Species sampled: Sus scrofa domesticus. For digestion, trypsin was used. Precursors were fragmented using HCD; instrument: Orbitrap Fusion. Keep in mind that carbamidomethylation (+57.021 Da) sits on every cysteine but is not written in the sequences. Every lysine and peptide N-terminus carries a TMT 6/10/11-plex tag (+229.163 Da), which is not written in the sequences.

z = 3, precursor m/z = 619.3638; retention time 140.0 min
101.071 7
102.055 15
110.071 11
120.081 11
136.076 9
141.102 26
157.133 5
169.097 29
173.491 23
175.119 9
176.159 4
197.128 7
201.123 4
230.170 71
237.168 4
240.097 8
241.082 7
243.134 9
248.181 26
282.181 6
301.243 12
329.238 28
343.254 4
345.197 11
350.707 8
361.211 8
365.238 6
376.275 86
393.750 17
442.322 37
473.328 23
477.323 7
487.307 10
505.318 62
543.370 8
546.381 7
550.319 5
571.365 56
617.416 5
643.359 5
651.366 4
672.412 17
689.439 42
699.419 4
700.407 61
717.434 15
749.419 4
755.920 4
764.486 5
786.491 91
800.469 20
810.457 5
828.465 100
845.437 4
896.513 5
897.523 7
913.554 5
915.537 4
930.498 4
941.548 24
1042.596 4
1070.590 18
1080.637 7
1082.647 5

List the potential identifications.
VIEEQLEPALEK (0.99)

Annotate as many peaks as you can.
376.28 is y1, 505.32 is y2, 689.44 is y4, 786.49 is y5, 393.75 is y5++, 915.54 is y6, 643.36 is y9++, 329.24 is b1, 442.32 is b2, 571.37 is b3, 700.41 is b4, 828.47 is b5, 941.55 is b6, 1070.59 is b7, 487.31 is y2-H2O, 672.41 is y4-NH3, 897.52 is y6-H2O, 755.92 is y11-NH3++, 810.46 is b5-H2O, 301.24 is a1, 543.37 is a3, 800.47 is a5, 913.55 is a6, 1042.60 is a7, 141.10 is int PA-CO, 169.10 is int PA, 243.13 is int IE, 282.18 is int PAL, 101.07 is Imm-Q, 102.06 is Imm-E, 230.17 is tag ion

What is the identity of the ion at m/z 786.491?
What appears at m/z 786.491 is y5, namely the last 5 residues (PALEK), charge 1+.